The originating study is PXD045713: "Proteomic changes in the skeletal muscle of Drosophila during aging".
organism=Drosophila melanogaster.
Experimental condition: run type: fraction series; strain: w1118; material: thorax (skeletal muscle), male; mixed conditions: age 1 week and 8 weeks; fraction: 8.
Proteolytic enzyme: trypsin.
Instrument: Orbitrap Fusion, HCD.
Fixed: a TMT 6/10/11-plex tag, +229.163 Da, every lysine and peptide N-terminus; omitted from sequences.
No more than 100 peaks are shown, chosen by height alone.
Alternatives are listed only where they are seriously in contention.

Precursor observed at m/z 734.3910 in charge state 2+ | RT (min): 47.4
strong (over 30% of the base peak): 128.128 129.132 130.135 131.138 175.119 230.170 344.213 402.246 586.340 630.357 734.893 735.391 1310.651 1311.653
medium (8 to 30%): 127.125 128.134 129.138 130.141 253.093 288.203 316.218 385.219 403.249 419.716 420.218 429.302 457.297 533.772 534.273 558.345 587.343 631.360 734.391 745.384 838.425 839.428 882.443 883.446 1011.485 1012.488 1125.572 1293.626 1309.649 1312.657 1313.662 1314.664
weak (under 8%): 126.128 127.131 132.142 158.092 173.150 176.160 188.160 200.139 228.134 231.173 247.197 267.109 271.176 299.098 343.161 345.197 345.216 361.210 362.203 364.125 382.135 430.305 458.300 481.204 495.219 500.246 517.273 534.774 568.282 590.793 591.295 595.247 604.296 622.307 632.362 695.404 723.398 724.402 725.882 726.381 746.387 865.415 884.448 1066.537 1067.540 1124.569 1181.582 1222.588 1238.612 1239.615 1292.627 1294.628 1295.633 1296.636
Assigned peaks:
* 126.128 = reporter
* 127.125 = reporter
* 127.131 = reporter
* 128.128 = reporter
* 128.134 = reporter
* 129.132 = reporter
* 129.138 = reporter
* 130.135 = reporter
* 130.141 = reporter
* 131.138 = reporter
* 132.142 = reporter+i
* 158.092 = y1-NH3
* 175.119 = y1
* 200.139 = NL-CO internal
* 228.134 = NL internal
* 230.170 = tag ion
* 231.173 = tag ion+i
* 253.093 = HD internal
* 267.109 = EH internal
* 271.176 = y2-NH3
* 288.203 = y2
* 316.218 = a1
* 343.161 = LDN internal
* 344.213 = b1
* 345.216 = b1+i
* 364.125 = EHD-H2O internal
* 382.135 = EHD internal
* 385.219 = y3-NH3
* 402.246 = y3
* 403.249 = y3+i
* 419.716 = b5²⁺
* 420.218 = b5²⁺+i
* 429.302 = a2
* 430.305 = a2+i
* 457.297 = b2
* 458.300 = b2+i
* 481.204 = HDLD internal
* 495.219 = LEHD internal
* 500.246 = y4-NH3
* 517.273 = y4
* 533.772 = b7²⁺
* 534.273 = b7²⁺+i
* 534.774 = b7²⁺+2i
* 558.345 = a3
* 586.340 = b3
* 587.343 = b3+i
* 590.793 = b8²⁺
* 591.295 = b8²⁺+i
* 630.357 = y5
* 631.360 = y5+i
* 632.362 = y5+2i
* 695.404 = a4
* 723.398 = b4
* 724.402 = b4+i
* 725.882 = prec-NH3²⁺
* 726.381 = prec-NH3²⁺+i
* 734.391 = prec²⁺
* 745.384 = y6
* 746.387 = y6+i
* 838.425 = b5
* 839.428 = b5+i
* 865.415 = y7-NH3
* 882.443 = y7
* 883.446 = y7+i
* 884.448 = y7+2i
* 1011.485 = y8
* 1012.488 = y8+i
* 1066.537 = b7
* 1067.540 = b7+i
* 1124.569 = y9
* 1125.572 = y9+i
Top candidate: NLEHDLDNLR - 99%
Mods: only the fixed ones
Chemical formula: C59[13C]4H103N18[15N]O21
Calculated monoisotopic mass: 1466.7680 Da
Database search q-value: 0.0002